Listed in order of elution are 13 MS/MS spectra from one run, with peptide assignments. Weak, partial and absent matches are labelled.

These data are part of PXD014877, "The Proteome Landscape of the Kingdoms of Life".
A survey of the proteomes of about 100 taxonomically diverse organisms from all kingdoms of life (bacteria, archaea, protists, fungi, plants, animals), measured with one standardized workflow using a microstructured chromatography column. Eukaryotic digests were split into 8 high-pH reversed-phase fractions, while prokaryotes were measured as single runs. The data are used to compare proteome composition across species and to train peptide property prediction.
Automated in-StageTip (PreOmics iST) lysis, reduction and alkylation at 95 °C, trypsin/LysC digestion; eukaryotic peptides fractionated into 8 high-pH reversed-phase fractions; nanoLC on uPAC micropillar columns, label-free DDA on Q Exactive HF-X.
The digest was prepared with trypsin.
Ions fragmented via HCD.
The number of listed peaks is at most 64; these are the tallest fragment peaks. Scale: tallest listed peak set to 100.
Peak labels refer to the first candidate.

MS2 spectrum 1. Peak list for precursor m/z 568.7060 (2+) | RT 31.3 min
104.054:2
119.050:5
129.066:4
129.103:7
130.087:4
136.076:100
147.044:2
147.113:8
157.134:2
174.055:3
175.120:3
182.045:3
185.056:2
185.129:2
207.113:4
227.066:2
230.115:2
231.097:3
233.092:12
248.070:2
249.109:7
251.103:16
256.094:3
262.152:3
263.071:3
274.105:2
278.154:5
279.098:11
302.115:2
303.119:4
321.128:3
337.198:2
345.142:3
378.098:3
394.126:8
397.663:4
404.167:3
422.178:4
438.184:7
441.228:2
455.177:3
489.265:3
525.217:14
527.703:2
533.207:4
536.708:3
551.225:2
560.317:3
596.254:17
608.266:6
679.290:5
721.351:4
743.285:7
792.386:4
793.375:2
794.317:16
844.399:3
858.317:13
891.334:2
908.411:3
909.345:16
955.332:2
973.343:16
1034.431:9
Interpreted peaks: y1 +K 147.113; y2 +M 278.154; y3 +C(+57.02) 438.184; y4 +S 525.217; y5 +A 596.254; y6 +M(+15.99) 743.285; y7 +D 858.317; y8 +D 973.343; b2 +YD 279.098; b3 +D 394.126; y1-H2O 129.103; y1-NH3 130.087; y6-CH4SO 679.290; y7-CH4SO 794.317; y8-CH4SO 909.345; y8-H2O 955.332; a2 251.103; precursor-CH4SO(2+) 536.708; int SC(+57.02) 248.070; int DM(+15.99) 263.071; int DDM(+15.99) 378.098; imm M 104.054; imm Y 136.076
Potential peptides:
- YDDM(+15.99)ASC(+57.02)MK [0.99]
Precursor neutral mass: 1135.397 Da

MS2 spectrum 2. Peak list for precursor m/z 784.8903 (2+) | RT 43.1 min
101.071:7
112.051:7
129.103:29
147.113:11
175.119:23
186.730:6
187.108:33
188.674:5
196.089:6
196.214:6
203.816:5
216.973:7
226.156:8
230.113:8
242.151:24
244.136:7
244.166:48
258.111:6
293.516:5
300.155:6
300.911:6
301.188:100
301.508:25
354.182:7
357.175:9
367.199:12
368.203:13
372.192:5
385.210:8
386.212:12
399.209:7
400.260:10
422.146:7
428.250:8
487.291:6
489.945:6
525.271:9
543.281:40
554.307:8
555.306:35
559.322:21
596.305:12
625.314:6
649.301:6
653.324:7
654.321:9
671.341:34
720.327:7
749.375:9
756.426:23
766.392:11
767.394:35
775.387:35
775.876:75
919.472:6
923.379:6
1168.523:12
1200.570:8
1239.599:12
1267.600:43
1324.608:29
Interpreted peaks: y1 +K 147.113; y2 +P 244.166; y3 +G 301.188; y4 +V 400.260; y5 +S 487.291; y11 1200.570; b3 +RPN 368.203; b10 1168.523; b11 +V 1267.600; b12 +G 1324.608; y1-H2O 129.103; y2-H2O 226.156; y12-NH3(2+) 649.301; a11 1239.599; precursor-H2O(2+) 775.387; precursor-NH3(2+) 775.876; imm Q 101.071
Potential peptides:
- RPNPEEETQSVGPK as its M+1 isotope [0.90]
Protein: Cryptochrome-1 (CRY1, Q8QG61)
Precursor neutral mass: 1567.766 Da (M+1 peak)

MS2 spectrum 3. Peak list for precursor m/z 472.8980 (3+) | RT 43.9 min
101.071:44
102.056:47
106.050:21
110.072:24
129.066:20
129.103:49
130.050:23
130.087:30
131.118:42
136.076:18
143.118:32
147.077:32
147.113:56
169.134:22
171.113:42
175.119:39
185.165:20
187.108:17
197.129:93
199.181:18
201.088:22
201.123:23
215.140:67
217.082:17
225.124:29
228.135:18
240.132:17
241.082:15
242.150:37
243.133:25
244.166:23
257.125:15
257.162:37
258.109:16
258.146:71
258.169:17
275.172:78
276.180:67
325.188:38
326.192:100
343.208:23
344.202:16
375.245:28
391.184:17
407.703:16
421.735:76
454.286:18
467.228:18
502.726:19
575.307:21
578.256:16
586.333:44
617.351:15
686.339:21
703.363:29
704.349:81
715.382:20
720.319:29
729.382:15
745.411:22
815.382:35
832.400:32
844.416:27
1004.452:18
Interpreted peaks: y1 +R 175.119; y4 +PK(+57.02)E 586.333; y5 +E 715.382; y6 +E 844.416; y7 +C(+57.02) 1004.452; y7(2+) 502.726; b2 +VA 171.113; a2 143.118; precursor-NH3(3+) 467.228; imm E 102.056
Potential peptides:
- VAELC(+57.02)EEPK(+57.02)ER [0.35]
- another sequence or form [0.65]
Precursor neutral mass: 1415.672 Da

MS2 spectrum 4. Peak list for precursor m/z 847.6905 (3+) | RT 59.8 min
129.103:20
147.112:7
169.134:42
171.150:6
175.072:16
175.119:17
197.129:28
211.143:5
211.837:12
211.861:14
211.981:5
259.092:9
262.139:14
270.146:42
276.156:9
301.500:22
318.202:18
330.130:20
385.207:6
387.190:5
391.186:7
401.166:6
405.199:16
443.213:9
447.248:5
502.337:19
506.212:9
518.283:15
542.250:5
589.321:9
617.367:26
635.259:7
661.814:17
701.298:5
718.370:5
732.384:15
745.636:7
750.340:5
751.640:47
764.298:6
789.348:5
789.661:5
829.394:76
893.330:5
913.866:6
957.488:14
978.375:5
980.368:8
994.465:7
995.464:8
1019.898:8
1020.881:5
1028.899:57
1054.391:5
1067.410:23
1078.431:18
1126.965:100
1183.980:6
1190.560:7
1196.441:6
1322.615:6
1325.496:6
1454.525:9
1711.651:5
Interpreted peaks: y1 +K 147.112; y2 +D 262.139; y3 +E 391.186; y4 +D 506.212; y5 +E 635.259; y6 +E 764.298; y7 +E 893.330; y8 +S 980.368; y9 +S 1067.410; y10 +E 1196.441; y11 +E 1325.496; y12 +E 1454.525; y14 +EK 1711.651; y15(2+) +D 913.866; y16(2+) +E 978.375; y17(2+) +T 1028.899; y18(2+) +V 1078.431; y19(2+) +P 1126.965; y19(3+) 751.640; b2 +SS 175.072; b4 +LP 385.207; b8 829.394; y1-H2O 129.103; y17-H2O(2+) 1019.898; b3-H2O 270.146; int PV-CO 169.134; int PV 197.129; int LP 211.143; int EE 259.092; int EKE 387.190; int PVTED 542.250
Potential peptides:
- SSLPVTEDEKEEESSEEEDEDK as its M+1 isotope [0.99]
Precursor neutral mass: 2540.050 Da (M+1 peak)

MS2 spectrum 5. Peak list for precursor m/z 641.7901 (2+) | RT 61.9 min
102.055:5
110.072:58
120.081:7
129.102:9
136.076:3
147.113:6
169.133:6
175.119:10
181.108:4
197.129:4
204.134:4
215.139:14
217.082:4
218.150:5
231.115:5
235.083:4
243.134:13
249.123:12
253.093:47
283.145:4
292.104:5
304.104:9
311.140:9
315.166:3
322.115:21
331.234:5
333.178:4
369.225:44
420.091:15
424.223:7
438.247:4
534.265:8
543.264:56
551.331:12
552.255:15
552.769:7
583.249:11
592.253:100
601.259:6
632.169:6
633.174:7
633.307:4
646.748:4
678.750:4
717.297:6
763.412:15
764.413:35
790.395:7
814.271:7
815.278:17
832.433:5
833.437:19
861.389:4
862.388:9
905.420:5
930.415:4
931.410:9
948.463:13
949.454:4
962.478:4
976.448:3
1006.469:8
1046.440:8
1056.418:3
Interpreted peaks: y1 +K 147.113; y2 +G 204.134; y3 +E 333.178; y7 790.395; y8 +D 905.420; y9 +T 1006.469; y1-H2O 129.102; y3-H2O 315.166; a1 102.055; a2 249.123; imm F 120.081
Potential peptides:
- EFTDSQLQ(+0.98)EGK [0.35]
- EFTDSQ(+0.98)LQEGK [0.30]
- another sequence or form [0.35]
These differ only in where the modification sits.
Precursor neutral mass: 1281.566 Da

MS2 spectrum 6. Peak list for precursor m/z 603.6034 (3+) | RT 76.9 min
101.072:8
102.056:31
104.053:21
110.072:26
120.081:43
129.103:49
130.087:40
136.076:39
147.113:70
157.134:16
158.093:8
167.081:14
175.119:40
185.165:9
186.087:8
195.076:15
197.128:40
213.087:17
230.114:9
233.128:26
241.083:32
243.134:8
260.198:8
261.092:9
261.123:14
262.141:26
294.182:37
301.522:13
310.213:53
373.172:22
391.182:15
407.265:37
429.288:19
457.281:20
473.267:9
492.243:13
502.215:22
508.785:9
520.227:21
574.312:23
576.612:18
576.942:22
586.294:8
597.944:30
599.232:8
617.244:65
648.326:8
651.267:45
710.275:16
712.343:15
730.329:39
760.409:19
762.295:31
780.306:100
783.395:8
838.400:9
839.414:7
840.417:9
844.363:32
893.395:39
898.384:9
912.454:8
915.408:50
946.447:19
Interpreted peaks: y1 +K 147.113; y2 +D 262.141; y3 +E 391.182; y4 +E 520.227; y5 +M 651.267; y6 +E 780.306; y7 +I 893.395; b3 +KED 373.172; b4 +E 502.215; b5 +D 617.244; b6 +I 730.329; b7 +N 844.363; b8 +A 915.408; y1-H2O 129.103; y1-NH3 130.087; y6-H2O 762.295; b5-H2O 599.232; b8-NH3 898.384; int NA-CO 158.093; int NA 186.087; int IE 243.134; int EM 261.092; imm E 102.056; imm M 104.053
Potential peptides:
- KEDEDINAIEMEEDK as its M+1 isotope [0.99]
Precursor neutral mass: 1807.788 Da (M+1 peak)

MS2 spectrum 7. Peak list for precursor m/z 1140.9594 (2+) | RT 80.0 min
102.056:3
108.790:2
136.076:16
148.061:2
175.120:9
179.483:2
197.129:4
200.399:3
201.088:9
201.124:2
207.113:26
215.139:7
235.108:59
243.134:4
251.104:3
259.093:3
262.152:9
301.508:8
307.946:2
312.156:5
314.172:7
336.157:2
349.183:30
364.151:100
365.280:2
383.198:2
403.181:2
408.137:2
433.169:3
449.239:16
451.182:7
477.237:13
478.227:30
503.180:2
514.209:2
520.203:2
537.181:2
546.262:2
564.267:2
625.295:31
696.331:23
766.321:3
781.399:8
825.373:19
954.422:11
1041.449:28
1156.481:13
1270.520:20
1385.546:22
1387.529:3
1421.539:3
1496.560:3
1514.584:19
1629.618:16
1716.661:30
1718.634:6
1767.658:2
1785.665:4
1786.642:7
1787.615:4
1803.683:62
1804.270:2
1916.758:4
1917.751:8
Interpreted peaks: y1 +R 175.120; y2 +S 262.152; y3 +S 349.183; y4 +E 478.227; y5 +F 625.295; y6 +A 696.331; y7 +E 825.373; y8 +E 954.422; y9 +S 1041.449; y10 +D 1156.481; y11 +N 1270.520; y12 +D 1385.546; y13 +E 1514.584; y14 +D 1629.618; y15 +S 1716.661; y16 +S 1803.683; y17 +I 1916.758; b2 +YA 235.108; b3 +E 364.151; b4 +I 477.237; b5 +S 564.267; b7 +SD 766.321; y16-NH3 1786.642; b5-H2O 546.262; b16-NH3 1785.665; a2 207.113; a3 336.157; a4 449.239; int AE 201.088; int IS 201.124; int EI-CO 215.139; int EI 243.134; int EE 259.093; int AEI 314.172; int ISSD 403.181; int FESS 451.182; imm E 102.056; imm Y 136.076; y17 isotope 1917.751
Potential peptides:
- YAEISSDEDNDSEEAFESSR as its M+1 isotope [0.99]
Precursor neutral mass: 2279.904 Da (M+1 peak)

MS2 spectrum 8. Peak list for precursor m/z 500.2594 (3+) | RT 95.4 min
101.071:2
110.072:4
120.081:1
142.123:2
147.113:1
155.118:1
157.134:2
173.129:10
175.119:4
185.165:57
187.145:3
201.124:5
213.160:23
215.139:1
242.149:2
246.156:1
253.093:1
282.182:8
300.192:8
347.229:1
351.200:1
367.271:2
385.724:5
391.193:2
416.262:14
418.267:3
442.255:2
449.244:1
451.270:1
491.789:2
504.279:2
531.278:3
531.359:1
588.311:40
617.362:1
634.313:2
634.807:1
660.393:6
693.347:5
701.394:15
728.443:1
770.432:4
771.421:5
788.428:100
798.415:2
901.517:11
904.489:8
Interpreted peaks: y1 +R 175.119; y3 +SE 391.193; y4 +L 504.279; y5 +L 617.362; y7 +PW(+3.99) 904.489; y11(2+) 693.347; b2 +LT 215.139; y10-NH3(2+) 634.313; a2 187.145; imm Q 101.071; imm H 110.072
Potential peptides:
- LTQDHPW(+3.99)LLSER [0.40]
- another sequence or form [0.60]
Precursor neutral mass: 1497.756 Da

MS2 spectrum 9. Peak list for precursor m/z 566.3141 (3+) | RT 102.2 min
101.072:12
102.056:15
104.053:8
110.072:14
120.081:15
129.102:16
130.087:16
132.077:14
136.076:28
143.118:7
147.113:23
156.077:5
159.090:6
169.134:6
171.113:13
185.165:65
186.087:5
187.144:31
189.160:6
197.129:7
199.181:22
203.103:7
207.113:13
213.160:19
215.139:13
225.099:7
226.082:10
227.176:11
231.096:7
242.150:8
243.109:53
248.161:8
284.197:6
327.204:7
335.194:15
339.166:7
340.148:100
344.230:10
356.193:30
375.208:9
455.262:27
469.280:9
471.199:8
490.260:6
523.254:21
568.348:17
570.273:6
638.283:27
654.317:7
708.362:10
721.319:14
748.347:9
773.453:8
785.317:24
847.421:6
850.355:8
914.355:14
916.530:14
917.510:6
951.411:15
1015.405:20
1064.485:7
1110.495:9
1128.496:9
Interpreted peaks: y1 +K 147.113; y5 490.260; y8 +GLI 773.453; b2 +LQ 242.150; b4 +QV 469.280; y1-H2O 129.102; y1-NH3 130.087; imm Q 101.072
Potential peptides:
- LQQVNGVGQGLIQSAGK [0.70]
- VLLPGDDAVPRSAASTK [0.10]
- another sequence or form [0.20]
Another sequence also explains some of the peaks.
Precursor neutral mass: 1695.920 Da

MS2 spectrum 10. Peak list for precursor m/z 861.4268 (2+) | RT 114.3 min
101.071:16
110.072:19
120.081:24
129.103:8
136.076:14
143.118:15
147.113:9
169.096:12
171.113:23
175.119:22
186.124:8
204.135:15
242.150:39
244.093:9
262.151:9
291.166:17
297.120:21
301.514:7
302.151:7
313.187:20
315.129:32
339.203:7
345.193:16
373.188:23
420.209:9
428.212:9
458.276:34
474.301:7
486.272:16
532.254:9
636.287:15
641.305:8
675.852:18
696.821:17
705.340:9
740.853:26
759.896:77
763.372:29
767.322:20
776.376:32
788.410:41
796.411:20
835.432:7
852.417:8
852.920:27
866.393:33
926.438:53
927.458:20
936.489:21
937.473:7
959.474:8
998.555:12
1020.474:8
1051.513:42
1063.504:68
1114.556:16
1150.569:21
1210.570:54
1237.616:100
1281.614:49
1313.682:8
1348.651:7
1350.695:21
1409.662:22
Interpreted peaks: y1 +R 175.119; y2 +S 262.151; y4 +VI 474.301; y6 +C(+57.02)E 763.372; y7 +Y 926.438; y8 +H 1063.504; y8(2+) 532.254; y9 +F 1210.570; y10 +A 1281.614; y10(2+) 641.305; y11 +Q 1409.662; y11(2+) 705.340; y12(2+) +A 740.853; y13(2+) +A 776.376; b2 +GL 171.113; b3 +A 242.150; b4 +A 313.187; b8 796.411; b9 +Y 959.474; y11-NH3(2+) 696.821; a2 143.118; precursor-H2O(2+) 852.417; precursor-NH3(2+) 852.920; imm Q 101.071; imm H 110.072; imm F 120.081; imm Y 136.076
Potential peptides:
- GLAAQAFHYC(+57.02)EVISR [0.99]
Protein: Protein transport protein sec16 (SEC16A, A0A8V1A7G0)
Precursor neutral mass: 1720.839 Da

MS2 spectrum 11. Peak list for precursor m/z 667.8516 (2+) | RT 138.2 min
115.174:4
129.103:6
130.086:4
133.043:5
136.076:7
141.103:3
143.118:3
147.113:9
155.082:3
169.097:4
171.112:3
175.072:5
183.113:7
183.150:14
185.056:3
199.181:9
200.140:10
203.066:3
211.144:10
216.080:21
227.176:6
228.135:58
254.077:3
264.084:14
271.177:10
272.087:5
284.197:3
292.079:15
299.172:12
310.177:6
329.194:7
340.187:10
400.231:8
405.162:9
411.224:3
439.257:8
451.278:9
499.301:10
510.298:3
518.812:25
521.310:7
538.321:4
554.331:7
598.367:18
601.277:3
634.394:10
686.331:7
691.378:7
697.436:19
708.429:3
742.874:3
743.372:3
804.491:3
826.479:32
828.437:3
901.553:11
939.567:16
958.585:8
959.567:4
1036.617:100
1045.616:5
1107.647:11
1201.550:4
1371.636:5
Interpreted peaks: y1 +K 147.113; y5 521.310; y6 +I 634.394; y8 +GI 804.491; y9 +P 901.553; y9(2+) 451.278; y10 +G 958.585; y11 +S 1045.616; b2 +DS 203.066; y1-H2O 129.103; y1-NH3 130.086; b2-H2O 185.056; b3-H2O 272.087; a2 175.072
Potential peptides:
- DSSSGPGIIGFGIK [0.90]
Protein: SKI3 subunit of superkiller complex (TTC37, E1C576)
Precursor neutral mass: 1333.689 Da

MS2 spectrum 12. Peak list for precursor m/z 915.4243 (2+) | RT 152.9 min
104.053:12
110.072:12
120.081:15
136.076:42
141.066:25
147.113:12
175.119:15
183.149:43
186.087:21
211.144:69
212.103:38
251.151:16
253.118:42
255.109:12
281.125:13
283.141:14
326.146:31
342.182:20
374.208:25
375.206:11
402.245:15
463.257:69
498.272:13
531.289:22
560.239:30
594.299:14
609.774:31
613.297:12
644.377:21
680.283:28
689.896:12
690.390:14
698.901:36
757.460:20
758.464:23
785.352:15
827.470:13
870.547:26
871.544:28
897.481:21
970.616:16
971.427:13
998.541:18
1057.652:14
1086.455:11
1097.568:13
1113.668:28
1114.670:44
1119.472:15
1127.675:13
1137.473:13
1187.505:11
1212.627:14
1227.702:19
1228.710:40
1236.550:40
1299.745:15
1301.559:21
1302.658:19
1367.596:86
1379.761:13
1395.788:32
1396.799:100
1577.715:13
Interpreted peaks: y2 +YA 253.118; y4 +PL 463.257; y5 +M 594.299; b2 +HL 251.151; b6 680.283; b10 1137.473; b11 +V 1236.550; b12 +M 1367.596; b14 +PL 1577.715; b10-H2O 1119.472; b10-H2O(2+) 560.239; b11-H2O(2+) 609.774; int PLY 374.208; imm M 104.053; imm H 110.072; imm Y 136.076
Potential peptides:
- HLPDGC(+57.02)PQMTVMPLYA [0.80]
- another sequence or form [0.20]
Precursor neutral mass: 1828.834 Da

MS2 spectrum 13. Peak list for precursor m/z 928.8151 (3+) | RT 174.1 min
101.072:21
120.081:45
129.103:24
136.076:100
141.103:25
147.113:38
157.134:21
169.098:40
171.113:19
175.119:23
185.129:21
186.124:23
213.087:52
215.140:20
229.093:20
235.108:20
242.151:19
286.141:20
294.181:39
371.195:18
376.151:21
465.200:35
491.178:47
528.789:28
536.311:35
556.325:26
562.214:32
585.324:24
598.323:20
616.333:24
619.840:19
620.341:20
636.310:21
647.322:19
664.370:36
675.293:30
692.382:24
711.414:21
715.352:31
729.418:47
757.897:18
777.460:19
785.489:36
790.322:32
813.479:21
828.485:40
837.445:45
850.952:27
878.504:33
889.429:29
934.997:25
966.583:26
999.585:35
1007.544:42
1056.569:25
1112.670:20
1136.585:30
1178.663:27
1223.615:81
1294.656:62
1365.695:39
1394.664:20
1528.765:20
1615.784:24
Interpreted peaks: y1 +K 147.113; y2 +F 294.181; y4 +EL 536.311; y5 +Q 664.370; y6 +L 777.460; y7 +T 878.504; y8 +E 1007.544; y9 +E 1136.585; y10 +S 1223.615; y11 +A 1294.656; y12 +A 1365.695; y13 +Y 1528.765; y14 +S 1615.784; b5 616.333; b6 +I 729.418; b7 +V 828.485; b9 +NN 1056.569; b9(2+) 528.789; b10(2+) +L 585.324; y1-H2O 129.103; b5-H2O 598.323; b6-H2O 711.414; b11-H2O(2+) 619.840; b11-NH3(2+) 620.341; int TL 215.140; int NN 229.093; int YA 235.108; int LQ 242.151; int LQE 371.195; imm Q 101.072; imm F 120.081; imm Y 136.076
Potential peptides:
- ESK(+57.02)TLIVNNLSYAASEETLQELFK [0.65]
- E(+57.02)SKTLIVNNLSYAASEETLQELFK [0.05]
- another sequence or form [0.30]
These differ only in where the modification sits.
Precursor neutral mass: 2783.423 Da